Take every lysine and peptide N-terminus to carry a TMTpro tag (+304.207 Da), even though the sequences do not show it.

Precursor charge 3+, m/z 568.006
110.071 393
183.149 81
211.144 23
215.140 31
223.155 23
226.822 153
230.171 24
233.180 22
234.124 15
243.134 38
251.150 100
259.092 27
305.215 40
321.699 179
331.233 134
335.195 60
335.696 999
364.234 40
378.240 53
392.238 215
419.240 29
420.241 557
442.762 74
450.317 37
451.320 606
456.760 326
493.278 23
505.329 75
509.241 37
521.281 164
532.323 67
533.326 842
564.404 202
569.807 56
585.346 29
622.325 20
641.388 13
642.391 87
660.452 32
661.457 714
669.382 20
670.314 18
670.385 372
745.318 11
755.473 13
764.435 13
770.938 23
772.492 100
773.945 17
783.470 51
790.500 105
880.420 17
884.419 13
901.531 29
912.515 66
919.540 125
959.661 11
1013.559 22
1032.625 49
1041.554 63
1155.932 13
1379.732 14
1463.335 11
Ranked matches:
1. DIHLEEPIK: 0.99
Modifications: only the fixed ones
Elemental formula: C65[13C]14H130N14[15N]4O22
Theoretical neutral mass: 1700.9958 Da
Backbone bonds with an ion: 8 of 8
From protein: Large ribosomal subunit protein bL9 (rplI, Q6MRP1)
Protein positions: 113-121
Taxon: Bdellovibrio bacteriovorus
Precursor neutral mass: 1700.996 Da
Residues the ladder does not order: none
Fragment assignments:
- 110.071: immonium H
- 183.149: PI-CO internal
- 211.144: PI internal
- 215.140: LE-CO internal
- 223.155: IH-CO internal
- 243.134: LE internal
- 251.150: IH internal
- 259.092: EE internal
- 305.215: tag ion
- 331.233: y3++
- 335.696: b3++
- 364.234: IHL internal
- 392.238: b4++
- 420.241: b1
- 451.320: y1
- 456.760: b5++
- 493.278: IHLE internal
- 505.329: a2
- 521.281: b6++
- 533.326: b2
- 564.404: y2
- 569.807: b7++
- 585.346: y7++
- 642.391: a3
- 661.457: y3
- 670.385: b3
- 755.473: a4
- 772.492: y4-H2O
- 783.470: b4
- 790.500: y4
- 901.531: y5-H2O
- 912.515: b5
- 919.540: y5
- 1013.559: a6
- 1032.625: y6
- 1041.554: b6

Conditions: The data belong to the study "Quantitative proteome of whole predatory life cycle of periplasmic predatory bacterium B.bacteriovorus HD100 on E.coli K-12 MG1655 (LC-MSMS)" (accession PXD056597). The sample comes from Bdellovibrio bacteriovorus HD100. Conditions of this sample: strain: HD100 and K-12 MG1655; material: cell pellet; genotype: wild type; medium: Ca/HEPES buffer. Proteins were proteolysed with trypsin. MS used: Orbitrap Fusion Lumos.